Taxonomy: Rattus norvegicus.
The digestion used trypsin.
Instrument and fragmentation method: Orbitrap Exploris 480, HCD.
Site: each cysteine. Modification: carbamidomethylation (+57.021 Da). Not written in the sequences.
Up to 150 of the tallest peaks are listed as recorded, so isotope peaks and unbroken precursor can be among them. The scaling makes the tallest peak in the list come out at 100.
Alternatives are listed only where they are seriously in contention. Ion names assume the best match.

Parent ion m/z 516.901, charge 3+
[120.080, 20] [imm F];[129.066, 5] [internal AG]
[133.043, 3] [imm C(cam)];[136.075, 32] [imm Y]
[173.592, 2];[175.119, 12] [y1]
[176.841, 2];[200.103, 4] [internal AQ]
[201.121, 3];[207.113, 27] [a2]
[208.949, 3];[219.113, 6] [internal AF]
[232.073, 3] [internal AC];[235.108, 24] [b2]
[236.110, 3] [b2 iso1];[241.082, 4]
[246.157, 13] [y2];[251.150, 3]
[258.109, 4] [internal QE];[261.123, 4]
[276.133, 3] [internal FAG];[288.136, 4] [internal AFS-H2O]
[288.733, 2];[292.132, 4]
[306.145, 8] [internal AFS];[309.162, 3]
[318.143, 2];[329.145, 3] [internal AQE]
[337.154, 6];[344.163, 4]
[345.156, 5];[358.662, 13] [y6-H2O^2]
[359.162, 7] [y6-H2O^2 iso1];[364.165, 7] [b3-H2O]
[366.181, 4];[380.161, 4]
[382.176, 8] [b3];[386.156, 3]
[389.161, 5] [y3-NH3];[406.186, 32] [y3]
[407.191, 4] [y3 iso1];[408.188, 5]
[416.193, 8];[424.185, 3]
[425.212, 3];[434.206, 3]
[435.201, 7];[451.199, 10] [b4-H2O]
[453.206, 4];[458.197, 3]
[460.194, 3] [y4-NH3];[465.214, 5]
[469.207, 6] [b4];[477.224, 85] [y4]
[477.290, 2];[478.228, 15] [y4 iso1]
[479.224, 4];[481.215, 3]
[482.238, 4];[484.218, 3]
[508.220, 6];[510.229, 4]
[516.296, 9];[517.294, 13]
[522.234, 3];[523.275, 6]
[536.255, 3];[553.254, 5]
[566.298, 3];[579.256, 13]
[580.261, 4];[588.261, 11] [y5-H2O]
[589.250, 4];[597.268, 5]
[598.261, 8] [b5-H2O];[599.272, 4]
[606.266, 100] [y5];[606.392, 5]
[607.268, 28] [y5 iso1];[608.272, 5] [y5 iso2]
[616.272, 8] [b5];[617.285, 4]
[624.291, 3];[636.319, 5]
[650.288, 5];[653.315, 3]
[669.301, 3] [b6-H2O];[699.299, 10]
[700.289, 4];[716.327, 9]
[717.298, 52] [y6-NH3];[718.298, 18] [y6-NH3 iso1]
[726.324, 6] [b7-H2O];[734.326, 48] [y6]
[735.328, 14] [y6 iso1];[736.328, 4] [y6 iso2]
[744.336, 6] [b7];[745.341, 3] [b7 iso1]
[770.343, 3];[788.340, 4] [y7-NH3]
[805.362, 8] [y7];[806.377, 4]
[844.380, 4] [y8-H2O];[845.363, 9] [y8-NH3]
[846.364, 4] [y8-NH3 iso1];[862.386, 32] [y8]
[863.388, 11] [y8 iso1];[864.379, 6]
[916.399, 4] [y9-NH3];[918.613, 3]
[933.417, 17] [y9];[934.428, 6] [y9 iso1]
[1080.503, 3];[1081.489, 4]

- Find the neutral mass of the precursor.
  It is 1547.681 Da, since (m/z − 1.00728) × 3 gives that value.

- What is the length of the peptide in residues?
  Residues: 14.

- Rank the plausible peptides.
  YAFSFAGAQEACAR
Confidence: very strong

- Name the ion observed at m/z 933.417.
  The peak at m/z 933.417 is assigned to y9, which represents the last 9 residues (AGAQEACAR), charge 1+.

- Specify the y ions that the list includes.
  y1, y2, y3, y4, y5, y6, y7, y8 and y9.